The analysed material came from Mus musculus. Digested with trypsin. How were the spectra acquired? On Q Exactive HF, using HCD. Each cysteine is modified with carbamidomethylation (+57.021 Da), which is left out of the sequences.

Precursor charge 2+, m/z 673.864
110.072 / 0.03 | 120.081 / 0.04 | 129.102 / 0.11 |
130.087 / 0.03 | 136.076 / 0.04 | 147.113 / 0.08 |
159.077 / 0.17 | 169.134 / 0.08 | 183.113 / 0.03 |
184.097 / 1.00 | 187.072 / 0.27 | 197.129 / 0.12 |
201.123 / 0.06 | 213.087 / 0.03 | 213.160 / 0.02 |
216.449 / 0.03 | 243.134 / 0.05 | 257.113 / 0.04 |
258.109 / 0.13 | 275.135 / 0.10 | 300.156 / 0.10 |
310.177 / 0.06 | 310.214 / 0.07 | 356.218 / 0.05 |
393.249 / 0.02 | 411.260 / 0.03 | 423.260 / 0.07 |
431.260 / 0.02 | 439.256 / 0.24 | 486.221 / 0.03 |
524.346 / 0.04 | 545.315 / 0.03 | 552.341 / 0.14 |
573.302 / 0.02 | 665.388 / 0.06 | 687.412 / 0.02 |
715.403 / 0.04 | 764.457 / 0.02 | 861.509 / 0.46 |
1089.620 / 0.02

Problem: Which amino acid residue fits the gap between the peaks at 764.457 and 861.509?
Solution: For a gap of 97.052, the match is proline (P), with residue mass 97.053.

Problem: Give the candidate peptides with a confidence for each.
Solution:
* DAAK[Succinyl]PVIELYK (prob. 0.99)

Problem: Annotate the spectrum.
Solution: 129.102: y1-H2O; 130.087: y1-NH3; 136.076: immonium Y; 147.113: y1; 159.077: a2; 187.072: b2; 258.109: b3; 310.177: y2; 310.214: internal PVI; 356.218: internal IEL; 423.260: y3; 431.260: y7 2+; 439.256: internal PVIE; 486.221: b4; 545.315: y8 2+; 552.341: internal PVIEL; 665.388: y5; 715.403: internal PVIELY; 764.457: y6; 861.509: y7; 1089.620: y8

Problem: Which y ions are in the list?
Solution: y1, y2, y3, y5, y6, y7 and y8.

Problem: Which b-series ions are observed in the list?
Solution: b2, b3 and b4.

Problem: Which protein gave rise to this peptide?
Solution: Adenylate kinase 4, mitochondrial (Ak4, Q9WUR9), residues 176 to 186.

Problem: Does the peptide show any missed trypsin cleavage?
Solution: Zero.